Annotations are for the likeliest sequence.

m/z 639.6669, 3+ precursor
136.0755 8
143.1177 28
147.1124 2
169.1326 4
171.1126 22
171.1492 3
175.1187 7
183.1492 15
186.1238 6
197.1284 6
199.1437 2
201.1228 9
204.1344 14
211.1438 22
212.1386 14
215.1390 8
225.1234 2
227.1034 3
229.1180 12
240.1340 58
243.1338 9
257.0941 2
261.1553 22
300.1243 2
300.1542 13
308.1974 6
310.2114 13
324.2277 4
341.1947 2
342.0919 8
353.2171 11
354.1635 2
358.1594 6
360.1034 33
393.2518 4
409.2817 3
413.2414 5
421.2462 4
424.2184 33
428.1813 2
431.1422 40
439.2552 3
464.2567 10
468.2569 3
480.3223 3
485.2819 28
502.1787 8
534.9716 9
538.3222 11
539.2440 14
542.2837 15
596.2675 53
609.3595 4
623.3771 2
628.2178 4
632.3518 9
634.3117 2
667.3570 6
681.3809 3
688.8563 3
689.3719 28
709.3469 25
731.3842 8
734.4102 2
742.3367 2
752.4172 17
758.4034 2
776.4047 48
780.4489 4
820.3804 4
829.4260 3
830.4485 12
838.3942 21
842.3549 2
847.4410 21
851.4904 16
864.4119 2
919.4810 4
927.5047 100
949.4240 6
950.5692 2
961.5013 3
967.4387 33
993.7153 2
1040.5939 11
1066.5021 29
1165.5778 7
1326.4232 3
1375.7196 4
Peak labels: 204.1344 y1 | 261.1553 y2 | 424.2184 y3 | 539.2440 y4 | 596.2675 y5 | 709.3469 y6 | 838.3942 y7 | 967.4387 y8 | 1066.5021 y9 | 1165.5778 y10 | 1375.7196 y12 | 171.1126 b2 | 300.1542 b3 | 413.2414 b4 | 542.2837 b5 | 752.4172 b7 | 851.4904 b8 | 950.5692 b9 | 186.1238 y1-H2O | 820.3804 y7-H2O | 949.4240 y8-H2O | 734.4102 b7-H2O | 143.1177 a2 | 310.2114 internal-PLV | 358.1594 internal-VEE | 409.2817 internal-PLVV | 439.2552 internal-EPLV | 538.3222 internal-PLVVE | 136.0755 imm. Y
Peptide call: AVELEPLVVEELGDYGK(cam), tentative; AVELEPLVVEELGD(cam)YGK, speculative

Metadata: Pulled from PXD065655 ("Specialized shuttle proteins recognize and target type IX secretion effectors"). Taxon: Flavobacterium johnsoniae. Sample conditions: strain: CJ1827 (streptomycin-resistant derivative of ATCC 17061); material: cell lysate; medium: Casitone Yeast Extract (CYE); extract: anti-GFP co-immunoprecipitation after DSSO cross-linking. Digested with trypsin. These spectra were measured on Q Exactive Plus. Multiply charged fragments may be listed at their singly charged m/z, since the data were charge-deconvoluted.